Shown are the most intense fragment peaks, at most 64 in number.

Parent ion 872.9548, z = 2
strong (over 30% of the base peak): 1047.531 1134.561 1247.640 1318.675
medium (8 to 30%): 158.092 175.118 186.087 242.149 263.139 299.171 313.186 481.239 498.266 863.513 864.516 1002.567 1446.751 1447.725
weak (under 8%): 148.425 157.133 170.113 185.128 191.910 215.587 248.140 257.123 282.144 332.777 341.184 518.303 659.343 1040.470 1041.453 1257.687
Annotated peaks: int AL-CO (157.13) | a2 (158.09) | y1 (175.12) | int AL (185.13) | b2 (186.09) | int LQ (242.15) | b3-NH3 (282.14) | b3 (299.17) | int ALQ (313.19) | b5-NH3 (481.24) | b5 (498.27) | y4 (518.30) | y9 (1047.53) | y10 (1134.56) | y11 (1247.64) | y12 (1318.68) | y13 (1446.75)
Hits:
  NALQAISPATMEVLMR [high]
PTMs: none | Chemical formula: C74H129N21O23S2 | Monoisotopic mass: 1743.9012 Da | Precursor mass error: -3.5 ppm | Explained intensity: 77% | Protein: Neurobeachin-like protein 1 (NBEAL1, Q6ZS30) | Location: 230-245 | Measured neutral mass: 1743.895 Da

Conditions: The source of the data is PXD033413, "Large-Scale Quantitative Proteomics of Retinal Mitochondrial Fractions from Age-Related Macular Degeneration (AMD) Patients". In terms of species, the sample is from Homo sapiens. Label-free quantitative proteomics of organelle (mitochondria)-enriched fractions of retinal pigment epithelium from human donor eyes, comparing donors without AMD (Minnesota Grading System stage 1) with donors with early AMD (stage 2). The aim is to find dysregulation of the RPE mitochondrial proteome during the transition from healthy aging to early AMD. Sample details: material: retinal pigment epithelium, organelle-enriched fraction; clinical group: early AMD (Minnesota Grading System stage 2). Digestion protease: trypsin. Measurements were performed with Orbitrap Fusion Lumos as the instrument.